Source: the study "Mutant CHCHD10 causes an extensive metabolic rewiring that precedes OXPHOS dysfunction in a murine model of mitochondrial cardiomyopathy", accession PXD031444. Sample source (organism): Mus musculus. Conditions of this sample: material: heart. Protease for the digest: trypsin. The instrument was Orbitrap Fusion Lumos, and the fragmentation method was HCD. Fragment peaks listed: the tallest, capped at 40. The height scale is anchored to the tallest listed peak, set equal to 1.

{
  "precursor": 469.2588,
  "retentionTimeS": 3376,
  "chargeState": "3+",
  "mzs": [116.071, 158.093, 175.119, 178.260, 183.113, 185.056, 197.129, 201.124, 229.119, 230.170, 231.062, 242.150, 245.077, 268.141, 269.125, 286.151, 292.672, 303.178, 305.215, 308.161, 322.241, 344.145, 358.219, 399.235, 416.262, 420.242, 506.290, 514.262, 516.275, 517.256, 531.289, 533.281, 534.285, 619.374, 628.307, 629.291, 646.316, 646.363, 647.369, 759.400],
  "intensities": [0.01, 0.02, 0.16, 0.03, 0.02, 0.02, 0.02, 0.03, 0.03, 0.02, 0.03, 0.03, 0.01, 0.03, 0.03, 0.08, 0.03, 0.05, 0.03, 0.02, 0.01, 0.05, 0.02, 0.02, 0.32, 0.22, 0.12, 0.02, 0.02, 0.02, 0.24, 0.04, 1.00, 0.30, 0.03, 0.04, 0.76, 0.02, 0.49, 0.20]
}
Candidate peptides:
1. (tmtpro)-DNLIDDLQR, firm, 99%
PTMs: a TMTpro tag on the N-terminus
Molecular formula: C53[13C]7H101N15[15N]2O21
Calculated monoisotopic mass: 1404.7533 Da
Error: +0.9 ppm
Cleavages seen: 8 of 8
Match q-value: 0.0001
Source protein: Desmin (Des, P31001)
Location: 180-188
Labelled peaks:
- 175.119: y1
- 303.178: y2
- 416.262: y3
- 531.289: y4
- 646.316: y5
- 759.400: y6
- 420.242: b1
- 534.285: b2
- 647.369: b3
- 158.093: y1-NH3
- 286.151: y2-NH3
- 399.235: y3-NH3
- 514.262: y4-NH3
- 628.307: y5-H2O
- 629.291: y5-NH3
- 516.275: b2-H2O
- 517.256: b2-NH3
- 506.290: a2
- 619.374: a3
- 201.124: internal ID-CO
- 229.119: internal ID
- 231.062: internal DD
- 242.150: internal LQ
- 344.145: internal IDD
- 305.215: intact tag